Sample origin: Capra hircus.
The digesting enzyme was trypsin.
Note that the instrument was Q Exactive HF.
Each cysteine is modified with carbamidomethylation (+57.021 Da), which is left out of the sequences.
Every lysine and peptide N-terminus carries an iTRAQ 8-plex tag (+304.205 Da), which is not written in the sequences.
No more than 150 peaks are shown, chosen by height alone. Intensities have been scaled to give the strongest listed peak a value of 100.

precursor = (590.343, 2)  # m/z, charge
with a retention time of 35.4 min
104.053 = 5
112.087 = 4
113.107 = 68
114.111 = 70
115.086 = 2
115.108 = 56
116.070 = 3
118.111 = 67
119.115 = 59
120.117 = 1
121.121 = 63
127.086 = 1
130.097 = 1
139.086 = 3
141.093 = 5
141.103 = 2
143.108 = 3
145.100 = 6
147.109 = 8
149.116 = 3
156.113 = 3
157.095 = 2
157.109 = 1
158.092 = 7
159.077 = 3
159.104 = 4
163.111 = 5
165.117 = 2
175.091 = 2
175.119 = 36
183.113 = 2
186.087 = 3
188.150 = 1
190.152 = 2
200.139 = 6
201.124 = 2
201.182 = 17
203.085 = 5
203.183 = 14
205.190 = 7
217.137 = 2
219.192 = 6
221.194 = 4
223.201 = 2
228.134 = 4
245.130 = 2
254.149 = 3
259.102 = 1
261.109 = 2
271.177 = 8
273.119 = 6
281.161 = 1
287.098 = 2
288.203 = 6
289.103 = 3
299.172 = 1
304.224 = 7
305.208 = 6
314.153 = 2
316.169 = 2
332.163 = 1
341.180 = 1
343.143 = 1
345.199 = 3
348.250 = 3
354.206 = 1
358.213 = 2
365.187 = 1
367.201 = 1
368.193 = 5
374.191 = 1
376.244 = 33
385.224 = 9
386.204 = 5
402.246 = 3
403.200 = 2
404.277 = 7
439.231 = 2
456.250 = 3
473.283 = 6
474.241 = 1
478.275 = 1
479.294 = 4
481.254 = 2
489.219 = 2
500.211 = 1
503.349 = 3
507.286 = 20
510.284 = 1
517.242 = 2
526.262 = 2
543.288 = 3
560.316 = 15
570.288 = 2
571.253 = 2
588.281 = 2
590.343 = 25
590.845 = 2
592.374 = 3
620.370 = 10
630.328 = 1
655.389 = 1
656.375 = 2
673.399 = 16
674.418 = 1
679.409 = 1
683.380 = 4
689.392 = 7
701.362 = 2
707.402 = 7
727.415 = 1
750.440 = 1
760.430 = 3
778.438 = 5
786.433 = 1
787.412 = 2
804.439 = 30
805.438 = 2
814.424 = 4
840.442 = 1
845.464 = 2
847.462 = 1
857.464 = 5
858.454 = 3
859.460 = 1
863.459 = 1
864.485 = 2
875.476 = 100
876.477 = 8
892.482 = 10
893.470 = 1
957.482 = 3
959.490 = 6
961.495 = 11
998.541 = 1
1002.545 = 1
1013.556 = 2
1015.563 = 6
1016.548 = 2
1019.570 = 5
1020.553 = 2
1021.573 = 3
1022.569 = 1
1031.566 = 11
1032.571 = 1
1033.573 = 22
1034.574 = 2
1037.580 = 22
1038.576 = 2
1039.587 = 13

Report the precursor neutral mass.
1178.671 Da, which is the difference m/z − 1.00728 multiplied by 2.

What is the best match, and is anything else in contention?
{"AMLSANIR": "99%"}

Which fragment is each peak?
104.053: M immonium, 112.087: R-NH3 immonium, 113.107: reporter ion, 114.111: reporter ion, 115.108: reporter ion, 118.111: reporter ion, 119.115: reporter ion, 120.117: reporter ion, 121.121: reporter ion, 157.109: y1-H2O, 158.092: y1-NH3, 159.077: internal SA, 175.119: y1, 183.113: internal LS-H2O, 186.087: internal AN, 200.139: internal NI-CO, 201.124: internal LS, 217.137: internal ML-CO, 228.134: internal NI, 245.130: internal ML, 271.177: y2-NH3, 273.119: internal SAN, 288.203: y2, 299.172: internal ANI, 314.153: internal MLS-H2O, 332.163: internal MLS, 348.250: a1, 376.244: b1, 385.224: y3-NH3, 386.204: internal LSAN, 402.246: y3, 403.200: internal MLSA, 456.250: y4-NH3, 473.283: y4, 479.294: a2, 507.286: b2, 543.288: y5-NH3, 560.316: y5, 590.343: precursor²⁺, 590.845: precursor²⁺+i, 592.374: a3, 620.370: b3, 655.389: y6-H2O, 656.375: y6-NH3, 673.399: y6, 679.409: a4, 689.392: b4-H2O, 707.402: b4, 760.430: b5-H2O, 778.438: b5, 786.433: y7-H2O, 787.412: y7-NH3, 804.439: y7, 805.438: y7+i, 864.485: a6, 875.476: b6-NH3, 876.477: b6-NH3+i, 892.482: b6

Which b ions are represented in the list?
b1, b2, b3, b4, b5 and b6.

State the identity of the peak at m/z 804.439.
m/z 804.439 corresponds to y7, i.e. the last 7 residues (MLSANIR), charge 1+.